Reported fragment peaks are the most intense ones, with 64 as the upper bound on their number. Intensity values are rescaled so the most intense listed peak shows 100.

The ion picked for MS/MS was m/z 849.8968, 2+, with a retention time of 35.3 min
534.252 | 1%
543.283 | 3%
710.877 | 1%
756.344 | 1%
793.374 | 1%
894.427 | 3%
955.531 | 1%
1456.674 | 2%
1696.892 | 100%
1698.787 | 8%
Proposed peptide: EIYGADGVTYSPAAER
P(correct): 0.90
Modified residues: none; Formula: C74H111N19O27; Calculated monoisotopic mass: 1697.7897 Da; Backbone bonds with an ion: 5 of 15; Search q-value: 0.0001; Measured neutral mass: 1697.779 Da; Order taken from the database: E1-I2, Y3-A5, D6-V8, Y10-S11, P12-R16
Fragment ions: b5 (534.252); y5 (543.283); y7 (793.374); y8 (894.427); y14 (1456.674); prec (1698.787)

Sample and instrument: The digestion used trypsin.